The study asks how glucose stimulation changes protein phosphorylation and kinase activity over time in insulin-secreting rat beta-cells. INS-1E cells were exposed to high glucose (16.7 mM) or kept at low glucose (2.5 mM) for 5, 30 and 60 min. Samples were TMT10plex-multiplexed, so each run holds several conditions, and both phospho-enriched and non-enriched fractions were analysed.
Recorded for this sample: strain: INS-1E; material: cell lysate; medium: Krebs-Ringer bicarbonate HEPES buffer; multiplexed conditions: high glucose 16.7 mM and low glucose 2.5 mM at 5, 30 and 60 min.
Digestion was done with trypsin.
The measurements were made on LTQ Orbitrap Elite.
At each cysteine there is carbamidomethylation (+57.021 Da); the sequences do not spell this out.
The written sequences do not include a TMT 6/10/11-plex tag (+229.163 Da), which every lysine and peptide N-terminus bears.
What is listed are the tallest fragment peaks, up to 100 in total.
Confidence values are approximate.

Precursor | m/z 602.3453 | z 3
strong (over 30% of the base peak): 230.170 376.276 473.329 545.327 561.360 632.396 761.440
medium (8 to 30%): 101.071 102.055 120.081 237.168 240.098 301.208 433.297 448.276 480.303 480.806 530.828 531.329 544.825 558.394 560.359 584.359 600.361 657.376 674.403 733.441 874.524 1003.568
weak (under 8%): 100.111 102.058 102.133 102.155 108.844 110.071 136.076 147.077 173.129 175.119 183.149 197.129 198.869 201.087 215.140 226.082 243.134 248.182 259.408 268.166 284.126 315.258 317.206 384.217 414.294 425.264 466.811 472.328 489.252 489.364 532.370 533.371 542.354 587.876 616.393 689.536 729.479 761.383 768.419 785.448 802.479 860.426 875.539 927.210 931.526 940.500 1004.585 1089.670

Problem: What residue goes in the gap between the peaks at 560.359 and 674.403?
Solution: The peaks are 114.044 apart, matching asparagine (N) with residue mass 114.043.

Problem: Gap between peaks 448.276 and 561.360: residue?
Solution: They sit 113.084 apart, and that matches leucine or isoleucine (L/I) (residue mass 113.084).

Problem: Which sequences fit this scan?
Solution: AFLAELEQNSPK
Conf.: confident, 99%
Could also be: -

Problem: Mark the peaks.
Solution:
101.071	imm(Q)
102.055	imm(E)
120.081	imm(F)
201.087	int AE
215.140	int EL-CO
230.170	tag ion
237.168	y2 2+
243.134	int EL
301.208	b1
376.276	y1
448.276	b2
473.329	y2
542.354	y3-H2O
560.359	y3
561.360	b3
632.396	b4
657.376	y4-NH3
674.403	y4
733.441	a5
761.440	b5
874.524	b6
1003.568	b7